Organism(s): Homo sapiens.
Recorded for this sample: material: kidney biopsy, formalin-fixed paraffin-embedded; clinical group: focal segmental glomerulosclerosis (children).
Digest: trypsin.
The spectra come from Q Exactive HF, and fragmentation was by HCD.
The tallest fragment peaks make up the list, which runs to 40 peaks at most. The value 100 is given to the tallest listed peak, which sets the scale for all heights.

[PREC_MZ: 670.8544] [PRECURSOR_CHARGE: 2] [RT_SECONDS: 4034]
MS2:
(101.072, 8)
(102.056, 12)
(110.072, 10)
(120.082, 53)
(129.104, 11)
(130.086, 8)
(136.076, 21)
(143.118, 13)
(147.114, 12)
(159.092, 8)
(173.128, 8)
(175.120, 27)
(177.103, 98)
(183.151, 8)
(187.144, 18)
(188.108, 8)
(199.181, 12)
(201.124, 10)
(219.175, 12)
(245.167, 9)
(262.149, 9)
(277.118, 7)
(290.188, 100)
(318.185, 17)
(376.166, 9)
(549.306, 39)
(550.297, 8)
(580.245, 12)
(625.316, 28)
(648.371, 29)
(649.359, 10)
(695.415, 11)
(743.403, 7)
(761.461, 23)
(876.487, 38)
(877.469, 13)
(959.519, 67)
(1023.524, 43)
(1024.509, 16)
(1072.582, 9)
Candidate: [Carbamidomethyl]-FIM[Oxidation]DLVSSLSR (70%)
Observed mass: 1339.694 Da
Ions assigned: 290.188 = a2, 177.103 = a1, 959.519 = y9-CH4SO, 120.082 = imm(F), 1023.524 = y9, 549.306 = y5, 876.487 = y8, 648.371 = y6, 175.120 = y1, 761.461 = y7, 318.185 = b2, 580.245 = b4, 201.124 = internal SL, 262.149 = y2, 173.128 = internal SL-CO